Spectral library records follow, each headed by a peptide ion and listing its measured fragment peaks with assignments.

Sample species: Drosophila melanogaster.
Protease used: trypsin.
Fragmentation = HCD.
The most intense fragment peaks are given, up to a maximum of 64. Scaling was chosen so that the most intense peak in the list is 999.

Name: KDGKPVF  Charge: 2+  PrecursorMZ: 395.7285
102.056 63
110.072 317
112.088 62
115.087 90
120.082 484 imm. F
129.103 999
130.087 340
131.082 65
136.077 106
147.114 466
159.114 122
166.062 87
166.087 285 y1+
169.135 171
175.120 218
183.114 112
186.125 89
187.145 561
195.089 80
197.104 143
197.129 283
200.140 129
201.125 132
208.073 122
210.152 113
210.165 401
215.140 170
221.130 95
225.099 646
226.120 60 b2-H2O+
229.120 80
230.151 81
234.146 75
248.162 253
249.125 68
283.141 115 b3-H2O+
290.677 253
299.191 174
301.152 97 b3+
303.401 163
313.189 72 b6++
324.168 313
335.193 115
336.168 67
351.701 97
362.209 373 y3+
387.214 131 prec-NH3++
412.221 71 b4-NH3+
429.247 134 b4+
450.222 80
466.269 142
469.279 146
497.273 144
547.326 151 y5+
561.339 71
562.342 126
563.302 106
565.337 185
625.370 82 b6+
629.319 72
662.355 292 y6+
677.358 97
678.334 256
719.314 80
Chance of being right: 95%